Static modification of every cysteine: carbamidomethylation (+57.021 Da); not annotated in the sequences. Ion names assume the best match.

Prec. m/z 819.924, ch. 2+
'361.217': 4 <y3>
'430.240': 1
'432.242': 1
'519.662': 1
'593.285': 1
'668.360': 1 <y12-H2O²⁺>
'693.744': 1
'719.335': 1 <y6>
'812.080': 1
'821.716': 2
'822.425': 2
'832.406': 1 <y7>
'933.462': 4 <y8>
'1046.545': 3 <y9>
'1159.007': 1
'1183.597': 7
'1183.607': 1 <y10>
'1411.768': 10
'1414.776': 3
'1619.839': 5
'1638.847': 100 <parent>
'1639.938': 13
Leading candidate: VGEGIHLTLNEN(+0.98)SVR [0.70]; alternatively VGEGIHLTLN(+0.98)ENSVR [0.20]

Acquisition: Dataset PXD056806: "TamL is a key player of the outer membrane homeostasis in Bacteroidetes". The sample under study is from Flavobacterium johnsoniae. The digesting enzyme was trypsin. Spectrometer: timsTOF Pro.